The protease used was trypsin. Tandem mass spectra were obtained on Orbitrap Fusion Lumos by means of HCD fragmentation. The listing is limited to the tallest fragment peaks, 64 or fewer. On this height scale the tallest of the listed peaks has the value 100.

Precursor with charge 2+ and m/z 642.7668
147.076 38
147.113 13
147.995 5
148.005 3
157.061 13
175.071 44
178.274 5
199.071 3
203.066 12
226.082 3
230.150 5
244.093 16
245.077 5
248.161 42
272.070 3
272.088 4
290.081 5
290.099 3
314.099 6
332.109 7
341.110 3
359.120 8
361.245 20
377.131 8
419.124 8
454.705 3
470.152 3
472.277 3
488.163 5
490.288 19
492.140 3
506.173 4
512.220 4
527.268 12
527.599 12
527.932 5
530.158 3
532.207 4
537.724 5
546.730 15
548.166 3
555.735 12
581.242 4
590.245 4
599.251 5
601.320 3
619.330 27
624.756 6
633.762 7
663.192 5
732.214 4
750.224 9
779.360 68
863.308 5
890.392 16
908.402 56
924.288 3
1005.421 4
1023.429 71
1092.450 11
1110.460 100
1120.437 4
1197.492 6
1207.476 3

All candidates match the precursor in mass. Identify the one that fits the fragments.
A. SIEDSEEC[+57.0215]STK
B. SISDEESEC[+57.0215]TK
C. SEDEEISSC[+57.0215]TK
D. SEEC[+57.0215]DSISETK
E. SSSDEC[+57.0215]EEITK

E fits best.

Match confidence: high
Ions assigned: 147.113 is y1 | 248.161 is y2 | 361.245 is y3 | 490.288 is y4 | 619.330 is y5 | 779.360 is y6 | 908.402 is y7 | 454.705 is y7(2+) | 1023.429 is y8 | 512.220 is y8(2+) | 1110.460 is y9 | 555.735 is y9(2+) | 1197.492 is y10 | 599.251 is y10(2+) | 175.071 is b2 | 377.131 is b4 | 506.173 is b5 | 924.288 is b8 | 230.150 is y2-H2O | 472.277 is y4-H2O | 601.320 is y5-H2O | 890.392 is y7-H2O | 1005.421 is y8-H2O | 1092.450 is y9-H2O | 546.730 is y9-H2O(2+) | 590.245 is y10-H2O(2+) | 157.061 is b2-H2O | 244.093 is b3-H2O | 359.120 is b4-H2O | 488.163 is b5-H2O | 147.076 is a2 | 633.762 is parent-H2O(2+) | 203.066 is internal SD | 245.077 is internal DE | 272.070 is internal EC[+57.0215]-H2O | 272.088 is internal SSD-H2O | 290.081 is internal EC[+57.0215] | 290.099 is internal SSD | 314.099 is internal SDE-H2O | 332.109 is internal SDE | 419.124 is internal EC[+57.0215]E | 492.140 is internal SDEC[+57.0215] | 532.207 is internal C[+57.0215]EEI | 548.166 is internal EC[+57.0215]EE